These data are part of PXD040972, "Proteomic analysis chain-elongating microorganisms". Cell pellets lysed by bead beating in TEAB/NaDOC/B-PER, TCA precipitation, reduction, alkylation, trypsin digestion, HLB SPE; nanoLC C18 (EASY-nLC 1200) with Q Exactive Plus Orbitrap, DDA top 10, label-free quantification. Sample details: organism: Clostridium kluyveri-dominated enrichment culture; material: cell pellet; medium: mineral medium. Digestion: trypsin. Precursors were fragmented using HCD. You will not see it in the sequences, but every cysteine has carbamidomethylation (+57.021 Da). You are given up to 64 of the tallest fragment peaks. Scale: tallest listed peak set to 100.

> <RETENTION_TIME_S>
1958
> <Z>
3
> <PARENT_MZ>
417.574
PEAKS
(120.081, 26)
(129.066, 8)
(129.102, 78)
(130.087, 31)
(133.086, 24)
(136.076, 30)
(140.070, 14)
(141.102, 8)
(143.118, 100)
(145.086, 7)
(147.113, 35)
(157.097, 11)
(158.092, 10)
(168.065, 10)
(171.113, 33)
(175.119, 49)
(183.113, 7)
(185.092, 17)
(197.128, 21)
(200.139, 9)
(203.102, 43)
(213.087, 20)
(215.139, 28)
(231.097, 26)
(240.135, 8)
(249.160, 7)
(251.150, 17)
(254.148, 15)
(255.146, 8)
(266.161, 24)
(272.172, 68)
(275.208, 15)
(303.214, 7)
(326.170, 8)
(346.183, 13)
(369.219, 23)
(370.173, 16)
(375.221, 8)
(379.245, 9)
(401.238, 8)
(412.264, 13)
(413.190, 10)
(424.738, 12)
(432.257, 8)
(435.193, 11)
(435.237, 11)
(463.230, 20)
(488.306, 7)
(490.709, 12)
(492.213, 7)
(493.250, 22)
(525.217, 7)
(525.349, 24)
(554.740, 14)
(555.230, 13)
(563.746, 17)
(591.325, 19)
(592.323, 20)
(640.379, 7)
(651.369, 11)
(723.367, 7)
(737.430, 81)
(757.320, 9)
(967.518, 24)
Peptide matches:
  LGITEPDLHKK [99%]
Chemical formula: C56H95N15O17; Calculated monoisotopic mass: 1249.7030 Da; Matched intensity: 41%; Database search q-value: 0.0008; Order not fixed by the main ion series: L1-G2, T4-E5
Fragment assignments:
m/z 129.102: y1-H2O
m/z 130.087: y1-NH3
m/z 143.118: a2
m/z 147.113: y1
m/z 171.113: b2
m/z 275.208: y2
m/z 326.170: internal PDL
m/z 369.219: y6^2
m/z 379.245: internal LHK
m/z 412.264: y3
m/z 424.738: y7-H2O^2
m/z 463.230: internal PDLH
m/z 525.349: y4
m/z 591.325: internal PDLHK
m/z 640.379: y5
m/z 737.430: y6
m/z 967.518: y8